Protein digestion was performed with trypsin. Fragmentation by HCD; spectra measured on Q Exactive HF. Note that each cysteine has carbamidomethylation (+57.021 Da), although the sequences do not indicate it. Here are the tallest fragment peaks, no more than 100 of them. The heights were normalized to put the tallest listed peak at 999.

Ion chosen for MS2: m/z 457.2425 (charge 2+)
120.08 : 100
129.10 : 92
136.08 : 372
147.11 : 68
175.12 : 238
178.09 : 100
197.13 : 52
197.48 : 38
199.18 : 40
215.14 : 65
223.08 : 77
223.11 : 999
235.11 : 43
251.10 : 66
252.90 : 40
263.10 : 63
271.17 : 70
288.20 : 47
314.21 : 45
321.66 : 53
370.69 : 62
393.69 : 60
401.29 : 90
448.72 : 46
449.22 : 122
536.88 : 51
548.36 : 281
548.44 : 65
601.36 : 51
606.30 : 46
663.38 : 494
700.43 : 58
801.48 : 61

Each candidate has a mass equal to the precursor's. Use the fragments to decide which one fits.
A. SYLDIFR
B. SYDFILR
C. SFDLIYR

Select B (SYDFILR). The number of matched b and y ions is 3 for A, 6 for B and 2 for C.

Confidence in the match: secure
Peaks accounted for:
| m/z | ion |
|---|---|
| 175.12 | y1 |
| 288.20 | y2 |
| 401.29 | y3 |
| 548.36 | y4 |
| 663.38 | y5 |
| 251.10 | b2 |
| 271.17 | y2-17 |
| 223.11 | a2 |
| 235.11 | internal-DF-28 |
| 263.10 | internal-DF |
| 120.08 | immonium F |
| 136.08 | immonium Y |